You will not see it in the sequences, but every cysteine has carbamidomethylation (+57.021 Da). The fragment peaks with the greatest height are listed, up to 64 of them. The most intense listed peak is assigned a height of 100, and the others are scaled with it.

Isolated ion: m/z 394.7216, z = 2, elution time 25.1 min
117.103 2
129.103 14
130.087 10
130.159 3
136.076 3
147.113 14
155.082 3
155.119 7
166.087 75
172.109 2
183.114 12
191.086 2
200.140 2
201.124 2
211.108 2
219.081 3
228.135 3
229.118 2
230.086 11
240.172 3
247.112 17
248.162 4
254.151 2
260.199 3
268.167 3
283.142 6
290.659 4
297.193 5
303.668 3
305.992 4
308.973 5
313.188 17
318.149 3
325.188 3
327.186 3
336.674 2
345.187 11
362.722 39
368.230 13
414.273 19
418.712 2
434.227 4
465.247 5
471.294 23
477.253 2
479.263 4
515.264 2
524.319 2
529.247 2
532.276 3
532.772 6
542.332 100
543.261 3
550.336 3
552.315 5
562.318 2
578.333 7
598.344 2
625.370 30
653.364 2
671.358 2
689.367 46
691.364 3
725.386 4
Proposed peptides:
  VM(ox)AGPGIK | confident, 99%
Modifications: oxidation on M2
Chemical formula: C34H61N9O10S
Precursor error: +3.1 ppm
Cleavages seen: 6 of 7
Neutral mass: 787.429 Da
Fragment assignments: y1-H2O at 129.103, y1-NH3 at 130.087, y1 at 147.113, int GP at 155.082, b2-CH4SO at 183.114, int M(ox)A-CO at 191.086, int M(ox)A at 219.081, b2 at 247.112, b3-CH4SO at 254.151, y2 at 260.199, int PGI at 268.167, int AGPG at 283.142, y7-CH4SO(2+) at 313.188, b3 at 318.149, int GPGI at 325.188, y7-NH3(2+) at 336.674, y7(2+) at 345.187, prec-CH4SO(2+) at 362.722, y4 at 414.273, b6-CH4SO at 465.247, y5 at 471.294, b6 at 529.247, y6 at 542.332, b7-CH4SO at 578.333, y7-CH4SO at 625.370, y7 at 689.367

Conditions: Taxonomy: Homo sapiens. Protease for the digest: trypsin. The spectra were recorded with HCD fragmentation.